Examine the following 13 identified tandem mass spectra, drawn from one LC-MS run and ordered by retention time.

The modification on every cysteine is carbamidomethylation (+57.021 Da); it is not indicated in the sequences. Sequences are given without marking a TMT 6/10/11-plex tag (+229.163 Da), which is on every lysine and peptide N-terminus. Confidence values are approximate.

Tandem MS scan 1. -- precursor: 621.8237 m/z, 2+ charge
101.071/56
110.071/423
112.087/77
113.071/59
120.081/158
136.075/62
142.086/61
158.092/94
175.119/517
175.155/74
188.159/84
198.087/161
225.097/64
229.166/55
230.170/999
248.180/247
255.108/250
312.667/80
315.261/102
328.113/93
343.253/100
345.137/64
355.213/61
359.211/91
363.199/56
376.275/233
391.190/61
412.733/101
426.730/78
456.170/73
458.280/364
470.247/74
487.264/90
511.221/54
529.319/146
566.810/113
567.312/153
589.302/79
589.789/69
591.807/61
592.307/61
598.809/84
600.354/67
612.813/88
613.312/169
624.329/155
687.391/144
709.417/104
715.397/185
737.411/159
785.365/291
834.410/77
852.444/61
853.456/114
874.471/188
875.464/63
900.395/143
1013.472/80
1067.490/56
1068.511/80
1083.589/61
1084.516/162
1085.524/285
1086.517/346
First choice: IDAWHSER
ID confidence: 99%
PTMs: only the fixed ones
Molecular formula: C52[13C]4H84N15[15N]O16
Calculated mass: 1241.6356 Da
Precursor error: -2.2 ppm
Annotated peaks: whole tag at 230.17; y1 at 175.12; H immonium at 110.07; b2 at 458.28; y6 at 785.37; b4 at 715.40; parent-NH3^2+ at 613.31; b3 at 529.32; y7 at 900.40; a1 at 315.26; b1 at 343.25; y1-NH3 at 158.09; parent-H2O^2+ at 612.81; b5^2+ at 426.73; R-NH3 immonium at 112.09; b6^2+ at 470.25; y3 at 391.19; y4-NH3 at 511.22

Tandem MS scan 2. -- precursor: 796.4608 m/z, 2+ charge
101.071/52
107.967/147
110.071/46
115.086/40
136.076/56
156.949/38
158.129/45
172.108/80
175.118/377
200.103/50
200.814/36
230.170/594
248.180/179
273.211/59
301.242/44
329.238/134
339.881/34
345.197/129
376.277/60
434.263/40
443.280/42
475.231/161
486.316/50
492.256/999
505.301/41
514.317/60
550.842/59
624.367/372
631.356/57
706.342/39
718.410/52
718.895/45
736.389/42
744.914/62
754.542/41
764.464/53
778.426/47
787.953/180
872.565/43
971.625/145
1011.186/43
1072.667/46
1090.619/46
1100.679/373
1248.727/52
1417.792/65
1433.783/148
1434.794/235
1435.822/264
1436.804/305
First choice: DKGLVEPGYR
ID confidence: 85%
PTMs: only the fixed ones
Molecular formula: C66[13C]8H120N16[15N]2O20
Calculated mass: 1590.9135 Da
Precursor error: -4.1 ppm
Annotated peaks: y4 at 492.26; whole tag at 230.17; y1 at 175.12; b6 at 1100.68; y9^2+ at 624.37; parent-NH3^2+ at 787.95; y4-NH3 at 475.23; b5 at 971.63; b1 at 345.20; b9 at 1417.79; b6^2+ at 550.84; Y immonium at 136.08; b5^2+ at 486.32; b4 at 872.57

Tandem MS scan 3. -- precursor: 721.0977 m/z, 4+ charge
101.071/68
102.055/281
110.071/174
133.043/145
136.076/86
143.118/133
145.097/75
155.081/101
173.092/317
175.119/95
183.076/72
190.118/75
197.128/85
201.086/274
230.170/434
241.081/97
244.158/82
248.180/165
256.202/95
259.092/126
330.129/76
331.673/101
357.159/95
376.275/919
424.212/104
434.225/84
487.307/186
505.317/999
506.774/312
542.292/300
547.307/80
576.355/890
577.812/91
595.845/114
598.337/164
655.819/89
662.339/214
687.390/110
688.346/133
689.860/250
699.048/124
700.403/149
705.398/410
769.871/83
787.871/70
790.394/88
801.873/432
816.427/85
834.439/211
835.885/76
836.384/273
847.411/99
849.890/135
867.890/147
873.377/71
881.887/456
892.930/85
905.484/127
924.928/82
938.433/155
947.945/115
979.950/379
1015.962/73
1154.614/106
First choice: GM(ox)LDQGPQTHEYCLTAEEAEK
ID confidence: 99%
PTMs: oxidation on M2
Molecular formula: C116[13C]8H195N29[15N]2O43S2
Calculated mass: 2880.3676 Da
Precursor error: -2.0 ppm
Annotated peaks: y2 at 505.32; y1 at 376.28; y3 at 576.36; b13^2+ at 881.89; whole tag at 230.17; b12^2+ at 801.87; y4 at 705.40; b15-H2O^2+ at 979.95; int(TA) at 173.09; E immonium at 102.06; int(AE) at 201.09; b4 at 662.34; y5 at 834.44; y2-H2O at 487.31; H immonium at 110.07; b4-CH4SO at 598.34; b14^2+ at 938.43; C(cam) immonium at 133.04; y6 at 905.48; int(EE) at 259.09; y4-H2O at 687.39; int(GP) at 155.08; b6 at 847.41; int(EE-H2O) at 241.08; b10^2+ at 655.82; b5 at 790.39; Y immonium at 136.08; y5-H2O at 816.43; b2 at 434.23; y2-H2O^2+ at 244.16; b3 at 547.31; int(AEE) at 330.13; int(TA-CO) at 145.10; b16-NH3^2+ at 1015.96; int(AE-H2O) at 183.08; b13-NH3^2+ at 873.38; Q immonium at 101.07

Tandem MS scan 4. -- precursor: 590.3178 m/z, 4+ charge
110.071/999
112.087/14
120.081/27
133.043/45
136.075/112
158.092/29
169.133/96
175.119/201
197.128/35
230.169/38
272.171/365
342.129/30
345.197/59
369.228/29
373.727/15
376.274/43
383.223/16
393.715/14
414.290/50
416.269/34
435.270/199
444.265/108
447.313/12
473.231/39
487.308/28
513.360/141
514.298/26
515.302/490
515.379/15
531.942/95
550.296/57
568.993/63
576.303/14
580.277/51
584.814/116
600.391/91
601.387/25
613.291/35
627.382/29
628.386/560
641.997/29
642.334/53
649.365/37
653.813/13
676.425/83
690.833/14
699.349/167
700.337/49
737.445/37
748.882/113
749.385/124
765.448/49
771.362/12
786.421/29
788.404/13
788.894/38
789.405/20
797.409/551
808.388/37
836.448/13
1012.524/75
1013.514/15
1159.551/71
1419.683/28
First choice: DVALHPVNDRPEHVDFLR
ID confidence: 99%
PTMs: only the fixed ones
Molecular formula: C102[13C]4H165N30[15N]O30
Calculated mass: 2357.2443 Da
Precursor error: -0.9 ppm
Annotated peaks: H immonium at 110.07; b4 at 628.39; y13^2+ at 797.41; b3 at 515.30; y1 at 175.12; y3 at 435.27; y11^2+ at 699.35; y12^2+ iso1 at 749.39; y9^2+ at 584.81; y12^2+ at 748.88; b2 at 444.27; int(PV-CO) at 169.13; y13^3+ at 531.94; a4 at 600.39; y8 at 1012.52; b1 at 345.20; y4 at 550.30; b15^3+ iso1 at 642.33; b5 at 765.45; whole tag at 230.17; y13-NH3^2+ at 788.89; y5 at 649.37; a5 at 737.45; int(PV) at 197.13; a2 at 416.27; b15^3+ at 642.00; y6 at 786.42; y1-NH3 at 158.09; a3 at 487.31; F immonium at 120.08; b5^2+ at 383.22; y9-NH3^2+ at 576.30; R-NH3 immonium at 112.09; y11-NH3^2+ at 690.83; y6^2+ at 393.72; y13-H2O^2+ at 788.40

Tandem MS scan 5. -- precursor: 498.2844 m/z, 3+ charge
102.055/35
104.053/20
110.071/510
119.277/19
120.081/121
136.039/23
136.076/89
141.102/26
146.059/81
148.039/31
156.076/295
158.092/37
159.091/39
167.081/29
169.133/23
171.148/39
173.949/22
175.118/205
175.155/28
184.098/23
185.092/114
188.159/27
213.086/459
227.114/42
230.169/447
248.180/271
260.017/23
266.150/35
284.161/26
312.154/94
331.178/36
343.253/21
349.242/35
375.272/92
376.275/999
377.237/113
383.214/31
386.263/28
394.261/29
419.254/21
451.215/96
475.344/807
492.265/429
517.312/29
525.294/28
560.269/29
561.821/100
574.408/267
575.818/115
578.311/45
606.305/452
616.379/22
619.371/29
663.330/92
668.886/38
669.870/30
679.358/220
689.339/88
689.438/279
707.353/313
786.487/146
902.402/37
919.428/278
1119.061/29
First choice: FDNTPDVVK
ID confidence: 99%
PTMs: only the fixed ones
Molecular formula: C62[13C]8H111N13[15N]2O20
Calculated mass: 1491.8339 Da
Precursor error: -1.7 ppm
Annotated peaks: y1 at 376.28; y2 at 475.34; int(PD) at 213.09; b3 at 606.31; whole tag at 230.17; b2 at 492.27; b4 at 707.35; y4 at 689.44; b6 at 919.43; y3 at 574.41; a4 at 679.36; y5 at 786.49; F immonium at 120.08; int(PD-CO) at 185.09; b1 at 377.24; int(PDV) at 312.15; b4-H2O at 689.34; a3 at 578.31; b6-NH3 at 902.40; a1 at 349.24

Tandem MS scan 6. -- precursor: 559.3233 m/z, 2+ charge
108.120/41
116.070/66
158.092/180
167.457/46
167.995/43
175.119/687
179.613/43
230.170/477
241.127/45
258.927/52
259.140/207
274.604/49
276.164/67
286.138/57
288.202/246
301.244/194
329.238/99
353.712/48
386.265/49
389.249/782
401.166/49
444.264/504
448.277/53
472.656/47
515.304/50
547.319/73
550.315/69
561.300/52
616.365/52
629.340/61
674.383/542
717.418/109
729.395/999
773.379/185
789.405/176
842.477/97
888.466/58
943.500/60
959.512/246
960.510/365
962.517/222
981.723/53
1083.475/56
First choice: VDLGDITR
ID confidence: 99%
PTMs: only the fixed ones
Molecular formula: C45[13C]4H85N12[15N]O16
Calculated mass: 1116.6342 Da
Precursor error: -1.9 ppm
Annotated peaks: b5 at 729.40; y3 at 389.25; y1 at 175.12; y6 at 674.38; b2 at 444.26; whole tag at 230.17; y2-NH3 at 259.14; a1 at 301.24; y1-NH3 at 158.09; y7 at 789.41; b1 at 329.24; b6 at 842.48; parent-H2O^2+ at 550.32; y2 at 276.16; int(DLG) at 286.14; y5 at 561.30; int(DLGD) at 401.17

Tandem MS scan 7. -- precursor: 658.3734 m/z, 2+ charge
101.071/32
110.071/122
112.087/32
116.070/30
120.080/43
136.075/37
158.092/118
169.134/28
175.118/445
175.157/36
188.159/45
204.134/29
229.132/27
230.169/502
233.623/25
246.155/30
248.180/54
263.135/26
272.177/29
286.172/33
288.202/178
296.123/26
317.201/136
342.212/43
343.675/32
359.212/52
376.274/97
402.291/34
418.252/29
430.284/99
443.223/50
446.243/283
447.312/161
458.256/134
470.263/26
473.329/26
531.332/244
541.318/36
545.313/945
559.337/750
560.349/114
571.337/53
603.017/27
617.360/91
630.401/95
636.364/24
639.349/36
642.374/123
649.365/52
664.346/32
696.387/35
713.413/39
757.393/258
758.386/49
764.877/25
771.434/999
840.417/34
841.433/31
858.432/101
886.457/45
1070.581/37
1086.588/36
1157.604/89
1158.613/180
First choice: SLDPDTVLAR
ID confidence: 99%
PTMs: only the fixed ones
Molecular formula: C54[13C]4H99N14[15N]O19
Calculated mass: 1314.7346 Da
Precursor error: -1.8 ppm
Annotated peaks: y7 at 771.43; b3 at 545.31; whole tag at 230.17; y1 at 175.12; b5 at 757.39; b1 at 317.20; y1-NH3 at 158.09; b6 at 858.43; b2 at 430.28; parent-H2O^2+ at 649.37; y8 at 886.46; y3-NH3 at 342.21; b8 at 1070.58; b6-H2O at 840.42; a2 at 402.29; R-NH3 immonium at 112.09; y2 at 246.16; y2-NH3 at 229.13

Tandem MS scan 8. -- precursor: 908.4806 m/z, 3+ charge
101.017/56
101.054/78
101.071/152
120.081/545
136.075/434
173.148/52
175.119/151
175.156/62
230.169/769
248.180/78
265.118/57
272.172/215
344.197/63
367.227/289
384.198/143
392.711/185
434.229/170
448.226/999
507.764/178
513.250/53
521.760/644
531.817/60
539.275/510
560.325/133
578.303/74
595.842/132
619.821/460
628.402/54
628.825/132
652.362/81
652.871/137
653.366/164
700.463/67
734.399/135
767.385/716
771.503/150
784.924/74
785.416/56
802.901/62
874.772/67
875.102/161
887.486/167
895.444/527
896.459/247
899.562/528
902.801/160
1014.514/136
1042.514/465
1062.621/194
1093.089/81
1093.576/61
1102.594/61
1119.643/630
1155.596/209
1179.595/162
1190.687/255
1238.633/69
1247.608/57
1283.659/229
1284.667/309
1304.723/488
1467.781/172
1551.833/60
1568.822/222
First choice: HGDLDQFLTYNAGYGAAAKPR
ID confidence: 99%
PTMs: only the fixed ones
Molecular formula: C117[13C]8H189N31[15N]2O35
Calculated mass: 2722.4233 Da
Precursor error: -1.2 ppm
Annotated peaks: b6^2+ at 448.23; whole tag at 230.17; b5 at 767.39; b7^2+ at 521.76; y9 at 1119.64; F immonium at 120.08; y7 at 899.56; b6 at 895.44; b3 at 539.28; y11 at 1304.72; b7 at 1042.51; b9-H2O^2+ at 619.82; Y immonium at 136.08; b1 at 367.23; y10 at 1190.69; y13 at 1568.82; y2 at 272.17; b8 at 1155.60; y8 at 1062.62; y12 at 1467.78; parent-NH3^3+ at 902.80; Q immonium at 101.07; y1 at 175.12; y5 at 771.50; b5^2+ at 384.20; y11^2+ at 652.87; a7 at 1014.51; y12^2+ at 734.40; y9^2+ at 560.33; y10^2+ at 595.84; b9^2+ at 628.83; y18^2+ at 1093.09; b4 at 652.36; b8^2+ at 578.30; y13^2+ at 784.92; b9-H2O at 1238.63; y4 at 700.46; b12^2+ at 802.90; y8^2+ at 531.82; int(TY) at 265.12; b7-NH3^2+ at 513.25

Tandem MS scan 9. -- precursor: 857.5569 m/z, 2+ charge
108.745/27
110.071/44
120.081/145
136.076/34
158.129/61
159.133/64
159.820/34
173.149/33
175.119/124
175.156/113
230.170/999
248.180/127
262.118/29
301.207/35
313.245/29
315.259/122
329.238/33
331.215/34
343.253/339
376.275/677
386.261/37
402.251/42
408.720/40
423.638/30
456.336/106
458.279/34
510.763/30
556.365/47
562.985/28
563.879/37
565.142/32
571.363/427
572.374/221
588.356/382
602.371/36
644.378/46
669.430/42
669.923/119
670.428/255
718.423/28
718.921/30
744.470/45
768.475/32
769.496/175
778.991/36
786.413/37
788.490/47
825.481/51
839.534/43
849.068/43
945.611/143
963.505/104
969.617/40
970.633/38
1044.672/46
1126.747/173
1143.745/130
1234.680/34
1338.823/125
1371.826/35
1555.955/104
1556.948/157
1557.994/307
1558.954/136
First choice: LLDVVKPDK
ID confidence: 99%
PTMs: only the fixed ones
Molecular formula: C71[13C]12H143N14[15N]3O20
Calculated mass: 1713.1009 Da
Precursor error: -1.0 ppm
Annotated peaks: whole tag at 230.17; y1 at 376.28; b3 at 571.36; y3 at 588.36; b1 at 343.25; b4 at 670.43; y6^2+ at 572.37; b5 at 769.50; b6 at 1126.75; y4 at 945.61; y6 at 1143.75; b8 at 1338.82; a1 at 315.26; b8^2+ at 669.92; b2 at 456.34; y5 at 1044.67; b6^2+ at 563.88

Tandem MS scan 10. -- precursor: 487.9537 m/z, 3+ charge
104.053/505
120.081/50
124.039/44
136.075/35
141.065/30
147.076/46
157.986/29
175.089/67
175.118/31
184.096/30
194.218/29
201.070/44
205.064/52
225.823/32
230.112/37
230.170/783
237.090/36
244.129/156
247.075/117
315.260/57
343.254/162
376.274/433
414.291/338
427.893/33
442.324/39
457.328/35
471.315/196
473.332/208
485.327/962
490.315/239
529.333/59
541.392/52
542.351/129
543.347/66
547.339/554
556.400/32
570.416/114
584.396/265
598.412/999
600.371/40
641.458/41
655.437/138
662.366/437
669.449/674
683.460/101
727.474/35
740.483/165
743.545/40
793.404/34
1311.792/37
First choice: LAALAMDGNK
ID confidence: 99%
PTMs: only the fixed ones
Molecular formula: C58[13C]8H114N14[15N]2O18S
Calculated mass: 1460.8427 Da
Precursor error: -2.3 ppm
Annotated peaks: b4 at 598.41; b3 at 485.33; whole tag at 230.17; b5 at 669.45; y3 at 547.34; M immonium at 104.05; y4 at 662.37; y1 at 376.27; b2 at 414.29; y2 at 490.32; b1 at 343.25; int(MD) at 247.08; a4 at 570.42; y3-H2O at 529.33; a1 at 315.26; a5 at 641.46; a3 at 457.33; y5 at 793.40

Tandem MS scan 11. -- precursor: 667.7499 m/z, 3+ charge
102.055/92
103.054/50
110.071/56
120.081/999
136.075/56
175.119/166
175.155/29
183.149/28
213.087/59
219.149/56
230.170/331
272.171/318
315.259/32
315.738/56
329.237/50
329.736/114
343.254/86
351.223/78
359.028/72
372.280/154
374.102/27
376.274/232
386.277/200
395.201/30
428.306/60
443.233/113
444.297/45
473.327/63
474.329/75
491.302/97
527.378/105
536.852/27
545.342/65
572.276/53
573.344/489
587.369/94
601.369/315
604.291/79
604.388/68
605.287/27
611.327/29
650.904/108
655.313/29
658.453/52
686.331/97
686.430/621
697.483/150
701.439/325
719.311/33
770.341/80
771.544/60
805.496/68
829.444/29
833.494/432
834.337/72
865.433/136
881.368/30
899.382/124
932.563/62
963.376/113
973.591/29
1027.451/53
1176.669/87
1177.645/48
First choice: KAIPFGEVPLDK
ID confidence: 99%
PTMs: only the fixed ones
Molecular formula: C86[13C]12H160N17[15N]3O23
Calculated mass: 2000.2279 Da
Precursor error: -0.0 ppm
Annotated peaks: F immonium at 120.08; whole tag at 230.17; y4 at 701.44; b7^2+ at 601.37; y1 at 376.27; b3^2+ at 386.28; b2^2+ at 329.74; b8^2+ at 650.90; y2 at 491.30; E immonium at 102.06; y4^2+ at 351.22; y3 at 604.39; b3 at 771.54; b6^2+ at 536.85

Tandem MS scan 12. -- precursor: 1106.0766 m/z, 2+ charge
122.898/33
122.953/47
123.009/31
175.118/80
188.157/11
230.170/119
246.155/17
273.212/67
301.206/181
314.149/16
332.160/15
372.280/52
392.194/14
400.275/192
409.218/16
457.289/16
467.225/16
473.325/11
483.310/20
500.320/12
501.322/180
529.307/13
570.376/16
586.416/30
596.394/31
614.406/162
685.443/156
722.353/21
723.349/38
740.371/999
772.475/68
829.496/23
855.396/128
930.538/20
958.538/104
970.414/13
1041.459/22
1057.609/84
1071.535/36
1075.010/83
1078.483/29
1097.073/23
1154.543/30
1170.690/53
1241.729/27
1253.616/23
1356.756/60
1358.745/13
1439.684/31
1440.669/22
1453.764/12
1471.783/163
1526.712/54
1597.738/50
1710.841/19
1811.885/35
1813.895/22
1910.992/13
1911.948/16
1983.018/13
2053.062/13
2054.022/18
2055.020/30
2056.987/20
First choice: AVTLASGEVLADDPSFYAR
ID confidence: 99%
PTMs: only the fixed ones
Molecular formula: C96[13C]4H156N23[15N]O32
Calculated mass: 2210.1422 Da
Precursor error: -1.6 ppm
Annotated peaks: y6 at 740.37; b2 at 400.28; b1 at 301.21; b3 at 501.32; b13 at 1471.78; b4 at 614.41; b5 at 685.44; y7 at 855.40; whole tag at 230.17; b8 at 958.54; b9 at 1057.61; y1 at 175.12; b6 at 772.48; a1 at 273.21; b12 at 1356.76; y14 at 1526.71; b10 at 1170.69; a2 at 372.28; y15 at 1597.74; y6-NH3 at 723.35; y17 at 1811.89; y13 at 1439.68; b4-H2O at 596.39; y10 at 1154.54; b11 at 1241.73; b7 at 829.50; parent-H2O^2+ at 1097.07; y11 at 1253.62; y9 at 1041.46; y6-H2O at 722.35; b3-H2O at 483.31; a8 at 930.54; y16 at 1710.84; y2 at 246.16; int(PSF-H2O) at 314.15; y3 at 409.22; int(PSF) at 332.16; y3-NH3 at 392.19; b13-H2O at 1453.76; a3 at 473.33

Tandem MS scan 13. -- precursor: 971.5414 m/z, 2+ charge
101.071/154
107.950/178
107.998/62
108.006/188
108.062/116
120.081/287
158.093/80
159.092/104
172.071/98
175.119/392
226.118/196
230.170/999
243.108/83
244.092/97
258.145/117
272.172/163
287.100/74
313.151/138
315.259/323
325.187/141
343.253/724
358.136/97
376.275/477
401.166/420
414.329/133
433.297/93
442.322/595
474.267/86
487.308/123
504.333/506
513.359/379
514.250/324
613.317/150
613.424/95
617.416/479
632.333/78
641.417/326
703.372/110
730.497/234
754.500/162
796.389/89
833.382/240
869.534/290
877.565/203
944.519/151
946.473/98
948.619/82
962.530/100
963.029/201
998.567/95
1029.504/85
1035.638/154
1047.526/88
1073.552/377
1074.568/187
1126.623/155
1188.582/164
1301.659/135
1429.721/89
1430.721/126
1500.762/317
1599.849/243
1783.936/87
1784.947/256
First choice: LVAQIDEQLAASGLER
ID confidence: 99%
PTMs: only the fixed ones
Molecular formula: C81[13C]4H145N22[15N]O28
Calculated mass: 1941.0734 Da
Precursor error: -2.6 ppm
Annotated peaks: whole tag at 230.17; b1 at 343.25; b2 at 442.32; y1 at 175.12; b3 at 513.36; y10 at 1073.55; b4 at 641.42; a1 at 315.26; y14 at 1500.76; b6 at 869.53; y15 at 1599.85; parent-NH3^2+ at 963.03; y11 at 1188.58; b5 at 754.50; b8 at 1126.62; Q immonium at 101.07; y9 at 944.52; y12 at 1301.66; a2 at 414.33; y13 iso1 at 1430.72; int(SGL) at 258.15; y7 at 703.37; parent-H2O^2+ at 962.53; b7 at 998.57; a4 at 613.42; y13 at 1429.72; y4 at 474.27; y1-NH3 at 158.09; y6 at 632.33

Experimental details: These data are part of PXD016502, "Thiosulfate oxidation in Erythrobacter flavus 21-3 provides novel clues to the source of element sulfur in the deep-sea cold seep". Sample source (organism): Qipengyuania flava. The study asks how the cold-seep bacterium Erythrobacter flavus 21-3, which lacks the Sox complex, oxidises thiosulfate and makes zero-valent sulfur. TMT proteomics compared cells grown in 2216E medium with or without 40 mM thiosulfate, harvested at 18 h and 36 h, in three biological replicates. Candidate genes were then tested with knockout mutants. Cells lysed in 8 M urea with sonication, reduced, alkylated and digested with trypsin; TMT labelled; high-pH reversed-phase fractionation into 18 fractions; nanoLC-MS/MS on a Q Exactive Plus with an EASY-nLC 1000. Sample details: strain: 21-3; genome: CP032228; material: cells; genotype: wild type; medium: 2216E marine broth in artificial seawater. Proteolysis was carried out with trypsin. The spectra come from Q Exactive Plus, and fragmentation was by HCD.